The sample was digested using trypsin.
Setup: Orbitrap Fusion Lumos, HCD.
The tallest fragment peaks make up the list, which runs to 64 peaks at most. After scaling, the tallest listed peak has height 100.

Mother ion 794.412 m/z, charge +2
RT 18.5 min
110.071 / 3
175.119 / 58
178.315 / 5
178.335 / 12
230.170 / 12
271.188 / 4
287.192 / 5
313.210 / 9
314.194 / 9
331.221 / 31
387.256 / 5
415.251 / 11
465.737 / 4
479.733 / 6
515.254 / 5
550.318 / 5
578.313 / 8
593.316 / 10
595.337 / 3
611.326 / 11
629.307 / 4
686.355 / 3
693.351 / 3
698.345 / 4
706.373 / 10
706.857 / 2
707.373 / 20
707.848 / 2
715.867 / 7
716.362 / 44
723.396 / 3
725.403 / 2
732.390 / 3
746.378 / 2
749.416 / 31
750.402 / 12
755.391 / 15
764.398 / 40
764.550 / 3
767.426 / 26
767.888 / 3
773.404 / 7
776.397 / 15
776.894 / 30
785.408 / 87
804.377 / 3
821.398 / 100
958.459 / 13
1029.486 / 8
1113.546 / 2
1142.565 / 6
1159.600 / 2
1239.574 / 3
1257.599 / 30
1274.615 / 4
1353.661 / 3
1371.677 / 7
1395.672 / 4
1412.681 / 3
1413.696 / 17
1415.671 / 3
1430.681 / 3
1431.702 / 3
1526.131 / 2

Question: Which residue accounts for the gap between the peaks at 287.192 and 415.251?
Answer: The observed gap, 128.059, agrees with the residue mass of glutamine (Q), 128.059.

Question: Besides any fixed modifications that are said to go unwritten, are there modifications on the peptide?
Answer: Yes. Modification(s): a TMT 6/10/11-plex tag on the N-terminus.

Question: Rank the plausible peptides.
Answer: (tmt)-GQYQDHAIDRR (prob. 99%)

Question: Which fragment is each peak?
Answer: 175.119 y1, 331.221 y2, 767.426 y6, 287.192 b1, 415.251 b2, 578.313 b3, 706.373 b4, 821.398 b5, 958.459 b6, 479.733 b6^2, 1029.486 b7, 515.254 b7^2, 1257.599 b9, 629.307 b9^2, 1413.696 b10, 313.210 y2-18, 314.194 y2-17, 749.416 y6-18, 750.402 y6-17, 804.377 b5-17, 698.345 b10-18^2, 387.256 a2, 550.318 a3, 785.408 precursor-18^2, 110.071 imm. H, 230.170 cleaved tag

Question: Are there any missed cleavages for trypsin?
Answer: Yes, 1: after R10.

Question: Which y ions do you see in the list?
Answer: y1, y2 and y6.

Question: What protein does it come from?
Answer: Scaffold attachment factor B2 (SAFB2, Q14151), residues 774 to 784.

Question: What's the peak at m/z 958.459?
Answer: m/z 958.459: b6, the first 6 residues (GQYQDH), charge 1+.